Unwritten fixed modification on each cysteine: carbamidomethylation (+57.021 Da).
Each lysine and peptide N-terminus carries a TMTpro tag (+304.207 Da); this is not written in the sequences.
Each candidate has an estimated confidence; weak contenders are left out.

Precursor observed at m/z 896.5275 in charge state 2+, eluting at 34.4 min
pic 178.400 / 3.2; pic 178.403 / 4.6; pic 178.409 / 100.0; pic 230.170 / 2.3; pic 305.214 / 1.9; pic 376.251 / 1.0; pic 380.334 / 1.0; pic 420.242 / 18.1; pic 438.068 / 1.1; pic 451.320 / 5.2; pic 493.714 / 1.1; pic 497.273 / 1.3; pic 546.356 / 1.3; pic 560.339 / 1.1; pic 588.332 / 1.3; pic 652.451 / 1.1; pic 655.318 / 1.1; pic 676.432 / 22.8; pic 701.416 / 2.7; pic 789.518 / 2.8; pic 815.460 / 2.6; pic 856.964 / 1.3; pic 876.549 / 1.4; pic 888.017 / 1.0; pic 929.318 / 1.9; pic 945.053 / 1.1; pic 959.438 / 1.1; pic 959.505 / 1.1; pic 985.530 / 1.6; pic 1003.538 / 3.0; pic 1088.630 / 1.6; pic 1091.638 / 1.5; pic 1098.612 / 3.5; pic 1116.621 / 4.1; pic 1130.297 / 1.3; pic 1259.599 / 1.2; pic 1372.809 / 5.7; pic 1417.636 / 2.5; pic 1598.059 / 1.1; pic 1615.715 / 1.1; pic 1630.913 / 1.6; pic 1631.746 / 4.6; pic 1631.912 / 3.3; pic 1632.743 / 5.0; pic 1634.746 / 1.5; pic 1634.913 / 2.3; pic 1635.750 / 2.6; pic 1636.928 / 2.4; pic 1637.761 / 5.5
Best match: DPALNTSLPQK (99%)
Formula: C67[13C]14H136N16[15N]4O24; Monoisotopic mass: 1791.0387 Da; Matched intensity: 34%; From protein: Rap guanine nucleotide exchange factor 6 (RAPGEF6, Q8TEU7); Protein positions: 1200-1210; Organism: Homo sapiens; Precursor neutral mass: 1791.040 Da; Residues the ladder does not order: P2-A3, P9-Q10
Marked peaks: y1 (451.320), y3 (676.432), y4 (789.518), y5 (876.549), y7 (1091.638), y10 (1372.809), b1 (420.242), b3 (588.332), b4 (701.416), b5 (815.460), b7 (1003.538), b8 (1116.621), b7-H2O (985.530), b8-H2O (1098.612), a3 (560.339), a8 (1088.630), parent-NH3++ (888.017), internal-PALNT (497.273), cleaved tag (305.214)

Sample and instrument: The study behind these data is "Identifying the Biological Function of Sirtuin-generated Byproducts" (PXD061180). In terms of species, the sample is from Homo sapiens. Recorded for this sample: strain: HCT116; material: cell lysate; extract: soluble fraction after 48-58 °C heat gradient; multiplexed treatments: water control, O-acetyl-ADP-ribose, ADP-ribose, nicotinamide, NAD, AMP (1 mM each). The digesting enzyme was trypsin. Fragmentation was carried out by HCD, with Orbitrap Fusion Lumos as the instrument.